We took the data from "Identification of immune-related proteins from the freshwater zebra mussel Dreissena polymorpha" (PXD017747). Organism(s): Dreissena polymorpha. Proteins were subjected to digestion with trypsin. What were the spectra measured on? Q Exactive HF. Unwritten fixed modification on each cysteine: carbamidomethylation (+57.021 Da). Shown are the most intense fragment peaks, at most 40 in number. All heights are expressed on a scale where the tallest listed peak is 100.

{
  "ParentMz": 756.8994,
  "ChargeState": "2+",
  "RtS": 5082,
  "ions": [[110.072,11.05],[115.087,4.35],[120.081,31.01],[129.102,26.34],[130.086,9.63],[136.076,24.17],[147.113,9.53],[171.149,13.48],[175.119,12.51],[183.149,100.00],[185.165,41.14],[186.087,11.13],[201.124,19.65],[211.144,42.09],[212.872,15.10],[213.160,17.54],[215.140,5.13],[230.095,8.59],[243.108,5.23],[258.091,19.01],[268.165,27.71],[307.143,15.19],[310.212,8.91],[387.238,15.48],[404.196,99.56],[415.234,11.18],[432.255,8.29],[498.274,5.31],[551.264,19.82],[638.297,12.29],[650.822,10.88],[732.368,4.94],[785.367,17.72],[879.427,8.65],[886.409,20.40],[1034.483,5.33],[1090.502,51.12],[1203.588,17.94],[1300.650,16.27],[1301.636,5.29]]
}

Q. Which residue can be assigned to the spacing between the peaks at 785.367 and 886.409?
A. The gap equals 101.042 and corresponds to threonine (T), which has a residue mass of 101.048.

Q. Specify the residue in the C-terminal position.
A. Lysine [K].

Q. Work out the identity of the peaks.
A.
mz,ion
147.113,y1
307.143,y2
404.196,y3
551.264,y4
638.297,y5
785.367,y6
886.409,y7
1090.502,y9
1203.588,y10
1300.650,y11
650.822,y11^2
213.160,b2
310.212,b3
129.102,y1-H2O
130.086,y1-NH3
185.165,a2
183.149,internal-LP-CO
211.144,internal-LP
230.095,internal-PC-CO
258.091,internal-PC
268.165,internal-PLG
415.234,internal-PLGF
120.081,immonium F

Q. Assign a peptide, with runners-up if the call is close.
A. {"VLPLGFTFSFPCK": "confident"}

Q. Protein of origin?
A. Phosphotransferase (DPMN_066707, A0A9D3YXX0), residues 178 to 190.